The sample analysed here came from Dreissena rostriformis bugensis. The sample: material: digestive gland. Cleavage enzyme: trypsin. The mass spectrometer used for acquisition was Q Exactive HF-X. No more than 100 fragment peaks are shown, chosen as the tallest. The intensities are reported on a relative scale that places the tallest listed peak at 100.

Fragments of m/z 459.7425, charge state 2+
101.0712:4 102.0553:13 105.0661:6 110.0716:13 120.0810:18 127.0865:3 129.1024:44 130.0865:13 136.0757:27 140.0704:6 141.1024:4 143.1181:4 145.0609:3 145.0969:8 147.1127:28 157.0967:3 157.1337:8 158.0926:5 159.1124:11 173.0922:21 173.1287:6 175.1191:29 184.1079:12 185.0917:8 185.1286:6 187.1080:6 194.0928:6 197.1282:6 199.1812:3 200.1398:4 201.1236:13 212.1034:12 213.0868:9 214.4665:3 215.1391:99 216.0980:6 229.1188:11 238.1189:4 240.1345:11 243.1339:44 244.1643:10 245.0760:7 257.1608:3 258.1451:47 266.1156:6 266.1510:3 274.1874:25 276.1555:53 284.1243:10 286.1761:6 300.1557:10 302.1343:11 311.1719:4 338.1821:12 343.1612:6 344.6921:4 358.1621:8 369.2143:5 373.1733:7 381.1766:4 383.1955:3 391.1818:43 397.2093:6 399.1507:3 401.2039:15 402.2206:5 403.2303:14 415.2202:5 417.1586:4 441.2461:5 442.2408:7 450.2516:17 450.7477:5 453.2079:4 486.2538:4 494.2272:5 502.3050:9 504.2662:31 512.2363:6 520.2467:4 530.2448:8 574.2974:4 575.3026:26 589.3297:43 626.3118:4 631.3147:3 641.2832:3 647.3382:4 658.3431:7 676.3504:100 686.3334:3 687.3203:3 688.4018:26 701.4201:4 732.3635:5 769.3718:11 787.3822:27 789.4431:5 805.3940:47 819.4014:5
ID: IETALDEK (confidence 99%)
Mods: none
Mass error: -0.1 ppm
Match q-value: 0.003
Precursor neutral mass: 917.470 Da
Peptide ends: one end was not made by the enzyme
Annotation: {"676.3504": "y6", "215.1391": "a2", "276.1555": "y2", "258.1451": "y2-H2O", "805.3940": "y7", "243.1339": "b2", "129.1024": "y1-H2O", "391.1818": "y3", "504.2662": "y4", "147.1127": "y1", "787.3822": "y7-H2O", "575.3026": "y5", "173.0922": "internal TA", "401.2039": "internal TALD", "130.0865": "y1-NH3", "201.1236": "internal LD-CO", "102.0553": "imm E", "229.1188": "internal LD", "302.1343": "internal ETA", "284.1243": "internal ETA-H2O", "300.1557": "internal ALD", "157.1337": "internal AL-CO", "145.0969": "internal TA-CO", "358.1621": "internal LDE", "373.1733": "y3-H2O", "245.0760": "internal DE", "658.3431": "y6-H2O", "397.2093": "b4-H2O", "286.1761": "internal TAL", "185.1286": "internal AL", "415.2202": "b4", "486.2538": "y4-H2O"}